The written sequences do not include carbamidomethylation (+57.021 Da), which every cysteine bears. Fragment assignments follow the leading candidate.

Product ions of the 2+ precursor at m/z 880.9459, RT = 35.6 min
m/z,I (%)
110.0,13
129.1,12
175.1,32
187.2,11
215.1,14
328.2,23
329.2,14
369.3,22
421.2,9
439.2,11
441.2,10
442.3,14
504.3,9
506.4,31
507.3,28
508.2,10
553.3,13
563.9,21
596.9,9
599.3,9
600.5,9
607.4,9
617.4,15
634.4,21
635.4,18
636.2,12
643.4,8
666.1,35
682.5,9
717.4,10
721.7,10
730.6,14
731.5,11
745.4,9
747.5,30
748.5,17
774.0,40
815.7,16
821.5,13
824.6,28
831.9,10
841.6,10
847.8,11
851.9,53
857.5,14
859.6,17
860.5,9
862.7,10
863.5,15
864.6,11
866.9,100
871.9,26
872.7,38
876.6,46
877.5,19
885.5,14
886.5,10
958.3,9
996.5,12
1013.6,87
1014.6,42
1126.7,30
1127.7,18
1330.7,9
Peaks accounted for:
175.1  y1 +R
369.3  y3 +GH
506.4  y4 +H
634.4  y5 +Q
747.5  y6 +L
876.6  y7 +E
1013.6  y8 +H
1126.7  y9 +I
563.9  y9(2+)
1330.7  y11 +GF
666.1  y11(2+)
774.0  y13(2+) +SE
824.6  y14(2+) +T
215.1  b2 +LT
635.4  b6
885.5  b8 +IH
187.2  a2
607.4  a6
857.5  a8
617.4  b6-H2O or y5-NH3
996.5  b9-H2O or y8-NH3
871.9  p-H2O(2+)
110.0  immonium H
877.5  y7 isotope
Candidate peptides:
1. LTSEGFIHELQHGHR [0.99]
Mods: none; Chemical formula: C77H117N25O23; Precursor error: +1.0 ppm; Cleavages seen: 11 of 14; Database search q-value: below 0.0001; Protein match: Nuclear factor NF4 (TGME49_205580, A0A125YNJ5); Protein's organism: Toxoplasma gondii; Measured neutral mass: 1759.877 Da; Residues whose order the peaks leave open: S3-E4, G5-F6, G13-H14

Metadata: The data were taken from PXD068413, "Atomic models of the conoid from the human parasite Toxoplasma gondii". Organism: Toxoplasma gondii. The sample was digested using trypsin. Which instrument? Orbitrap Eclipse. Fragment tolerance: 0.5 m/z.